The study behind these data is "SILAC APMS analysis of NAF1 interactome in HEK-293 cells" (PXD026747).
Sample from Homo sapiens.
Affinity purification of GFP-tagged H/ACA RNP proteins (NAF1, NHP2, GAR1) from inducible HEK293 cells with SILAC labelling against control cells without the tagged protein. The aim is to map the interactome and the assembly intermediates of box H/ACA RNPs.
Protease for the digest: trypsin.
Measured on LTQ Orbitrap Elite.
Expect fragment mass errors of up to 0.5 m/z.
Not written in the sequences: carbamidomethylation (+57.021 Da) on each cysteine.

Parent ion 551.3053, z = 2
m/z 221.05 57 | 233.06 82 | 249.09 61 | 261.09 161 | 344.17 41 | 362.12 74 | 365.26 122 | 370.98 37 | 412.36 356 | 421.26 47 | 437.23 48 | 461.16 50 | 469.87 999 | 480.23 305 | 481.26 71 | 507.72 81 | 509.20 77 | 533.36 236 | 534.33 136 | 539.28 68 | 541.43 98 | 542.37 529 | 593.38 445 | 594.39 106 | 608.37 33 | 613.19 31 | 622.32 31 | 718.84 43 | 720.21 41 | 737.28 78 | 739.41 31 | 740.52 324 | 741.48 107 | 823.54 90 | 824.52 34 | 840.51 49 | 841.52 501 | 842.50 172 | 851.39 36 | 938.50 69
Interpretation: YPTFIDALR[+6.0201]
Probability: 0.99
Not ruled out: none found
Chemical formula: C46[13C]6H78N12O14
Error: -0.1 ppm
Share of listed intensity explained: 79%
Protein match: Pescadillo homolog (PES1, O00541)
Taxon: Homo sapiens
Measured neutral mass: 1100.596 Da
Annotated peaks:
m/z 221.05 57 unknown | 233.06 82 a(2) | 249.09 61 unknown | 261.09 161 b(2) | 344.17 41 b(3)-H2O | 362.12 74 b(3) | 365.26 122 y(3) | 370.98 37 unknown | 412.36 356 y(7)-H2O++ | 421.26 47 y(7)++ | 437.23 48 unknown | 461.16 50 unknown | 469.87 999 y(8)++ | 480.23 305 y(4) | 481.26 71 unknown | 507.72 81 unknown | 509.20 77 b(4) | 533.36 236 unknown | 534.33 136 unknown | 539.28 68 unknown | 541.43 98 unknown | 542.37 529 precursor-H2O++ | 593.38 445 y(5) | 594.39 106 y(5) M+1 | 608.37 33 unknown | 613.19 31 unknown | 622.32 31 b(5) | 718.84 43 unknown | 720.21 41 unknown | 737.28 78 b(6) | 739.41 31 unknown | 740.52 324 y(6) | 741.48 107 y(6) M+1 | 823.54 90 y(7)-H2O | 824.52 34 unknown | 840.51 49 unknown | 841.52 501 y(7) | 842.50 172 y(7) M+1 | 851.39 36 unknown | 938.50 69 y(8)